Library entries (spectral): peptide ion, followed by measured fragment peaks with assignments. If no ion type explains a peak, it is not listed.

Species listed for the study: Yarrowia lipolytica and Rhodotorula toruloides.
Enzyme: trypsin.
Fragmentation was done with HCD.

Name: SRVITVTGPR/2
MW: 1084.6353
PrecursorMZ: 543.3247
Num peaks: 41
112.086 31 immonium R-NH3
127.086 18 internal GP-CO
155.081 18 internal GP
157.107 34 y(1)-H2O
158.091 50 y(1)-NH3
175.118 153 y(1)
185.164 24 internal VI-CO
213.159 25 internal VI
227.113 781 b(2)-NH3
244.139 269 b(2)
255.144 370 y(2)-NH3
272.170 55 y(2)
312.165 387 y(3)-NH3
315.213 32 a(3)
326.181 300 b(3)-NH3
329.193 118 y(3)
343.207 74 b(3)
379.227 19 b(7)^2
413.213 168 y(4)-NH3
430.239 162 y(4)
439.263 52 b(4)-NH3
456.292 86 b(4)
491.295 108 y(9)-NH3^2
499.807 106 y(9)^2
529.307 161 y(5)
534.318 452 precursor-H2O^2
534.812 193 precursor-NH3^2
539.322 25 b(5)-H2O
540.311 28 b(5)-NH3
557.339 82 b(5)
628.411 102 a(6)
630.355 570 y(6)
656.407 268 b(6)
729.458 67 a(7)
739.441 95 b(7)-H2O
743.439 621 y(7)
757.455 286 b(7)
796.471 53 b(8)-H2O
814.475 448 b(8)
842.507 999 y(8)
911.528 112 b(9)
Est. probability: 0.99

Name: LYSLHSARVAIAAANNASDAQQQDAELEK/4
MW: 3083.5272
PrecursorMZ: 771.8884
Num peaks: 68
129.102 50 y(1)-H2O
130.085 62 y(1)-NH3
136.075 64 immonium Y
147.112 203 y(1)
159.076 70 internal SA
186.086 68 internal AN
187.071 50 internal DA
200.102 114 internal AQ
229.092 53 internal NN
249.159 123 a(2)
257.124 72 internal QQ
258.144 115 y(2)-H2O
274.102 79 internal ASD
276.155 207 y(2)
277.153 71 b(2)
300.129 49 internal ANN
315.132 57 internal DAQ
346.174 65 b(3)-H2O
364.188 51 b(3)
389.239 257 y(3)
471.729 136 y(8)-H2O^2
480.735 65 y(8)^2
514.286 51 b(9)^2
518.282 217 y(4)
535.760 134 y(9)-H2O^2
549.807 171 b(10)^2
551.634 261 b(16)^3
571.771 62 y(10)-NH3^2
575.313 335 b(17)^3
589.319 274 y(5)
604.322 78 b(18)^3
606.349 257 b(11)^2
614.328 97 b(5)
641.866 540 b(12)^2
677.385 917 b(13)^2
704.346 450 y(6)
712.903 709 b(14)^2
769.925 959 b(15)^2
815.376 160 y(7)-NH3
818.430 211 b(16)-NH3^2
826.945 999 b(16)^2
832.404 585 y(7)
853.955 108 b(17)-NH3^2
862.464 465 b(17)^2
896.974 85 b(18)-H2O^2
905.977 151 b(18)^2
942.446 97 y(8)-H2O
943.437 328 y(8)-NH3
954.489 80 b(19)-H2O^2
954.983 190 b(19)-NH3^2
960.461 644 y(8)
963.495 555 b(19)^2
999.012 270 b(20)^2
1063.041 210 b(21)^2
1070.507 54 y(9)-H2O
1071.496 310 y(9)-NH3
1088.518 349 y(9)
1098.599 96 b(10)
1127.068 68 b(22)^2
1159.557 216 y(10)
1211.689 219 b(11)
1274.584 243 y(11)
1282.723 118 b(12)
1344.595 89 y(12)-NH3
1348.665 47 b(26)^2
1353.767 130 b(13)
1361.614 403 y(12)
1424.798 73 b(14)
Est. probability: 0.99

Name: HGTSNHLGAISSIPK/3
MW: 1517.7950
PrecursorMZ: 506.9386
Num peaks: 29
110.070 907 immonium H
129.101 351 y(1)-H2O
130.085 193 y(1)-NH3
147.112 378 y(1)
173.127 214 internal IS-CO
183.113 78 internal IS-H2O
195.087 120 b(2)
201.122 99 internal IS
226.154 175 y(2)-H2O
244.164 999 y(2)
317.637 869 b(6)^2
374.179 282 b(7)^2
402.690 175 b(8)^2
429.199 76 b(9)-H2O^2
438.209 449 b(9)^2
479.200 134 b(5)-H2O
486.241 147 b(10)-NH3^2
494.751 289 b(10)^2
497.210 449 b(5)
500.933 149 precursor-H2O^3
501.263 268 precursor-NH3^3
538.269 247 b(11)^2
572.779 529 b(12)-H2O^2
581.784 150 b(12)^2
629.322 337 b(13)-H2O^2
634.269 427 b(6)
691.379 188 y(14)^2
772.457 678 y(8)
885.541 145 y(9)
Est. probability: 0.99